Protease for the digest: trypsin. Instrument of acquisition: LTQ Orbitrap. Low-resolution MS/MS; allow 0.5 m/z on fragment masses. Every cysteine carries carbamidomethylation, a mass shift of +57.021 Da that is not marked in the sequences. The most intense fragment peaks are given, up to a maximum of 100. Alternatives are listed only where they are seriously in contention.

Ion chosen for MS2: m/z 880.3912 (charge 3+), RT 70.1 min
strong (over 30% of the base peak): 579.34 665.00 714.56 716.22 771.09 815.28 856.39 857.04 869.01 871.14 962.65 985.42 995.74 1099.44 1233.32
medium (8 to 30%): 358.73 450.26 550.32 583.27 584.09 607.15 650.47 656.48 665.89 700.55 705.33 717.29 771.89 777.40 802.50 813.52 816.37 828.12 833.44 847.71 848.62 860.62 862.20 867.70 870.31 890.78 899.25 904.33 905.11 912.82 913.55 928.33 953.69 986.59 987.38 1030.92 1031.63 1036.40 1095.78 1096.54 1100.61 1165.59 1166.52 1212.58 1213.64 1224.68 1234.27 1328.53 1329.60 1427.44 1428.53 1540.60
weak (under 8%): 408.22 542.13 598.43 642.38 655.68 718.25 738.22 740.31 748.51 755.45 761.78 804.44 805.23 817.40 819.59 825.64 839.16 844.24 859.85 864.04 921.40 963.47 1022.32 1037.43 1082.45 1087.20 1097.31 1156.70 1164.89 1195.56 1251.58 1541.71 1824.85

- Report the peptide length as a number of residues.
  21 residues long.

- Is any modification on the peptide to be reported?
  None to report.

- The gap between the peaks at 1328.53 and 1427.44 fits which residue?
  Delta = 98.91; match: valine (V) (residue mass 99.07).

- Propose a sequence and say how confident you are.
  YFHSDRDDEYVLNGIVHECDR
Certainty: very strong

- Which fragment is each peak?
  450.26 y3, 579.34 y4, 716.22 y5, 358.73 y5++, 815.28 y6, 408.22 y6++, 928.33 y7, 985.42 y8, 1099.44 y9, 550.32 y9++, 1212.58 y10, 607.15 y10++, 656.48 y11++, 802.50 y13++, 859.85 y14++, 995.74 y16++, 1164.89 y19++, 921.40 b7, 1036.40 b8, 583.27 b9++, 1328.53 b10, 665.00 b10++, 1427.44 b11, 714.56 b11++, 1540.60 b12, 771.09 b12++, 828.12 b13++, 856.39 b14++, 1824.85 b15, 912.82 b15++, 962.65 b16++, 1030.92 b17++, 1095.78 b18++, 1233.32 b20++, 1082.45 y9-NH3, 1195.56 y10-NH3, 655.68 b10-H2O++, 705.33 b11-H2O++, 761.78 b12-H2O++, 717.29 y5 iso1, 816.37 y6 iso1, 986.59 y8 iso1, 1037.43 b8 iso1, 1100.61 y9 iso1, 1213.64 y10 iso1, 1329.60 b10 iso1, 1428.53 b11 iso1, 1541.71 b12 iso1

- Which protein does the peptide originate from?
  Enhancer of translation termination 1 (ETT1, Q08421), residues 64 to 84.

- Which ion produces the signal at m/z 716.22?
  m/z 716.22 is y5: the last 5 residues (HECDR), charge 1+.

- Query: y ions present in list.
  y3, y4, y5, y6, y7, y8, y9, y10, y11, y13, y14, y16 and y19.